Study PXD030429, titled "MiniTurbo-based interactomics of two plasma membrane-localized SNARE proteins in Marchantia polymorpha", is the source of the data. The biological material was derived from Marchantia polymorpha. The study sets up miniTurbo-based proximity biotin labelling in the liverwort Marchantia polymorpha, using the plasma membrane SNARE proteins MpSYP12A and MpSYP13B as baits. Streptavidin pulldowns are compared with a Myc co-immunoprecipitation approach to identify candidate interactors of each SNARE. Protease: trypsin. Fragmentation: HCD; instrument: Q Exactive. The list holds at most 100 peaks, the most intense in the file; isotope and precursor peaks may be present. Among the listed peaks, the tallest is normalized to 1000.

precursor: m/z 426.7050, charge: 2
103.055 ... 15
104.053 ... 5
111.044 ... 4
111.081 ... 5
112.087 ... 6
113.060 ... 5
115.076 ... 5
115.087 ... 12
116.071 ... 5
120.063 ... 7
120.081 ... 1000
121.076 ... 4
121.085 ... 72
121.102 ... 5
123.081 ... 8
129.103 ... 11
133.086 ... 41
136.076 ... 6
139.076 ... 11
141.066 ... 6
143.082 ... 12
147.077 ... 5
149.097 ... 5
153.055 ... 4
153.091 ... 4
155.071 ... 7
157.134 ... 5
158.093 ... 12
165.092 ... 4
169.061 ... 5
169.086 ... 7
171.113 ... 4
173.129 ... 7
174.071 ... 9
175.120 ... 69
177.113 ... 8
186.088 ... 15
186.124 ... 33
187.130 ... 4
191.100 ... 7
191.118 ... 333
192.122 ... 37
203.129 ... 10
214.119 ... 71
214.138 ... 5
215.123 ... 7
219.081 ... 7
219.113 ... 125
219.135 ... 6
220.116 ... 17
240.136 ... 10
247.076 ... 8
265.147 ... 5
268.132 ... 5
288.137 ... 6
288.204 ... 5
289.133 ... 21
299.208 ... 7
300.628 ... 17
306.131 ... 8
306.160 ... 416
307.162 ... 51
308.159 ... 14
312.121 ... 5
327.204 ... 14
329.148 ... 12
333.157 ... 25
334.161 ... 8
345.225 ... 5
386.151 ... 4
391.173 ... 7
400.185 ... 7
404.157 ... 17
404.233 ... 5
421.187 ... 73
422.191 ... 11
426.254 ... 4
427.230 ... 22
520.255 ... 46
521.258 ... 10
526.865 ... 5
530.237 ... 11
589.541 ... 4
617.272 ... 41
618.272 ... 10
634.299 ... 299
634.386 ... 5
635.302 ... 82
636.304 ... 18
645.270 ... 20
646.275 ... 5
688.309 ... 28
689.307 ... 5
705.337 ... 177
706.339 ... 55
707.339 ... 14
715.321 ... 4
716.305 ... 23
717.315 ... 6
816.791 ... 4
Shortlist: {"FANVDMR": "firm"}
PTMs: none
Chemical formula: C36H57N11O11S
Mass error: -0.6 ppm
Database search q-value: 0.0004
Order not shown by the fragments: none
Fragment matches:
* 104.053 = Imm-M
* 112.087 = Imm-R-NH3
* 120.081 = Imm-F
* 121.085 = Imm-F isotope
* 158.093 = y1-NH3
* 175.120 = y1
* 186.088 = internal AN
* 186.124 = internal NV-CO
* 191.118 = a2
* 192.122 = a2 isotope
* 214.119 = internal NV
* 215.123 = internal NV isotope
* 219.081 = internal DM-CO
* 219.113 = b2
* 220.116 = b2 isotope
* 247.076 = internal DM
* 289.133 = y2-NH3
* 306.160 = y2
* 307.162 = y2 isotope
* 329.148 = internal NVD
* 333.157 = b3
* 334.161 = b3 isotope
* 400.185 = internal ANVD
* 404.157 = y3-NH3
* 421.187 = y3
* 422.191 = y3 isotope
* 520.255 = y4
* 521.258 = y4 isotope
* 617.272 = y5-NH3
* 618.272 = y5-NH3 isotope
* 634.299 = y5
* 635.302 = y5 isotope
* 636.304 = y5 2nd isotope
* 688.309 = y6-NH3
* 689.307 = y6-NH3 isotope
* 705.337 = y6
* 706.339 = y6 isotope
* 707.339 = y6 2nd isotope